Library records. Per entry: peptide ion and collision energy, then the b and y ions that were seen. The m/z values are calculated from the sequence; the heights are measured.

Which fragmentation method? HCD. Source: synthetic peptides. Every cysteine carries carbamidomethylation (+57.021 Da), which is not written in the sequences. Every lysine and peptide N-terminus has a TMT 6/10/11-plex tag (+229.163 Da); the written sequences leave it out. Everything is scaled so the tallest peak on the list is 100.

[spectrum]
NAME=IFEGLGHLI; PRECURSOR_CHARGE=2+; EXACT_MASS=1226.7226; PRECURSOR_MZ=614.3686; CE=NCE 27
pk 245.186 4 y2
pk 343.254 2 b1
pk 382.245 5 y3
pk 439.266 3 y4
pk 492.279 100 b7++
pk 548.821 57 b8++
pk 609.372 1 y6
pk 619.365 3 b3
pk 676.387 2 b4
pk 789.471 5 b5
pk 846.492 22 b6
pk 983.551 5 b7

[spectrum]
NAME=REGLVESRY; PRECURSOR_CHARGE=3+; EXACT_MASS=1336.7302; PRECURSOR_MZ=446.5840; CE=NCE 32
pk 182.081 13 y1
pk 193.639 11 b1++
pk 258.161 13 b2++
pk 286.671 11 b3++
pk 327.166 3 y5++
pk 338.182 2 y2
pk 343.213 12 b4++
pk 392.748 26 b5++
pk 425.214 77 y3
pk 457.269 100 b6++
pk 500.785 29 b7++
pk 554.257 92 y4
pk 572.335 2 b3
pk 653.325 60 y5
pk 685.419 6 b4
pk 766.409 6 y6
pk 784.488 2 b5
pk 823.431 13 y7
pk 913.530 2 b6
pk 952.473 6 y8
pk 1000.562 1 b7

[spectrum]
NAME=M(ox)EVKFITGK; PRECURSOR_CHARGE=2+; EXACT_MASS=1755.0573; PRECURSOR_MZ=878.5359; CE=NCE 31
pk 376.276 48 y1
pk 377.206 24 b1
pk 433.297 89 y2
pk 481.791 4 b4++
pk 506.248 35 b2
pk 534.345 100 y3
pk 576.381 22 y6++
pk 605.317 27 b3
pk 611.867 18 b6++
pk 625.915 70 y7++
pk 647.429 54 y4
pk 662.391 19 b7++
pk 690.437 60 y8++
pk 794.497 83 y5
pk 962.575 41 b4
pk 1109.643 27 b5
pk 1151.755 71 y6
pk 1222.727 41 b6
pk 1250.824 36 y7
pk 1323.775 23 b7
pk 1379.866 34 y8

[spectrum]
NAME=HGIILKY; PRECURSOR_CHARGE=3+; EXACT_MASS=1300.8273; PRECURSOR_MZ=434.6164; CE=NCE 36
pk 182.081 4 y1
pk 184.118 14 b1++
pk 212.629 8 b2++
pk 269.171 5 b3++
pk 367.229 17 b1
pk 424.251 87 b2
pk 537.335 100 b3
pk 539.339 71 y2
pk 560.884 1 b6++
pk 650.419 22 b4
pk 652.423 46 y3
pk 765.507 12 y4

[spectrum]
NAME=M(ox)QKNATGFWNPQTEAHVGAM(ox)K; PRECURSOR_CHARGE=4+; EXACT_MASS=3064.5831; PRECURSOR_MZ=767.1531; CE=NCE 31
pk 375.723 8 y5++
pk 376.276 15 y1
pk 431.765 2 b3++
pk 444.252 30 y6++
pk 479.771 14 y7++
pk 488.786 3 b4++
pk 523.311 9 y2
pk 524.305 9 b5++
pk 544.292 4 y8++
pk 574.829 12 b6++
pk 594.348 9 y3
pk 594.816 5 y9++
pk 603.339 6 b7++
pk 651.370 100 y4
pk 676.873 15 b8++
pk 697.349 5 y17+++
pk 707.372 21 y11++
pk 750.438 49 y5
pk 764.393 7 y12++
pk 769.913 20 b9++
pk 772.725 72 b16+++
pk 805.747 45 b17+++
pk 824.755 13 b18+++
pk 826.935 83 b10++
pk 848.434 11 b19+++
pk 857.433 5 y13++
pk 887.497 17 y6
pk 897.136 4 y20+++
pk 897.445 9 b20+++
pk 939.490 16 b12++
pk 958.534 12 y7
pk 990.014 5 b13++
pk 1045.520 6 y17++
pk 1054.535 21 b14++
pk 1090.054 49 b15++
pk 1158.583 4 b16++
pk 1188.624 6 y9

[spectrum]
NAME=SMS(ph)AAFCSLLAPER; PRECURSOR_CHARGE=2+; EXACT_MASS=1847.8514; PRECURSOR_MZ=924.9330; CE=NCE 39
pk 175.119 100 y1
pk 304.162 3 y2
pk 317.202 94 b1
pk 393.229 15 y7++
pk 401.214 75 y3
pk 448.243 55 b2
pk 472.251 50 y4
pk 473.245 9 y8++
pk 585.336 20 y5
pk 698.420 14 y6
pk 701.315 3 y12++
pk 757.315 15 b5
pk 785.452 23 y7
pk 904.384 11 b6
pk 945.482 29 y8
pk 1092.551 28 y9
pk 1163.588 26 y10
pk 1234.625 34 y11

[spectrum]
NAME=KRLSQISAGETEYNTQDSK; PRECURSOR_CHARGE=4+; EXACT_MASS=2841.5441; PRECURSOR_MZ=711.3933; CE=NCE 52
pk 232.158 2 y2++
pk 357.906 6 b5+++
pk 372.268 7 b2++
pk 376.276 55 y1
pk 395.601 2 b6+++
pk 424.612 5 b7+++
pk 428.810 2 b3++
pk 463.308 100 y2
pk 467.298 4 b9+++
pk 472.326 11 b4++
pk 536.356 27 b5++
pk 578.335 48 y3
pk 587.428 6 b1
pk 592.898 9 b6++
pk 636.414 23 b7++
pk 671.932 12 b8++
pk 700.443 22 b9++
pk 706.393 9 y4
pk 764.964 18 b10++
pk 807.441 6 y5
pk 815.488 3 b11++
pk 943.645 2 b4
pk 1071.704 3 b5

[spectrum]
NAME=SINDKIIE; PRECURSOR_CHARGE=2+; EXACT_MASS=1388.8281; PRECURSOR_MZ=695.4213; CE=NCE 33
pk 261.145 1 y2
pk 317.202 13 b1
pk 430.286 9 b2
pk 508.811 27 b5++
pk 544.329 5 b3
pk 565.353 72 b6++
pk 621.895 100 b7++
pk 659.356 51 b4
pk 731.486 41 y4
pk 846.513 4 y5
pk 960.556 7 y6
pk 1073.640 5 y7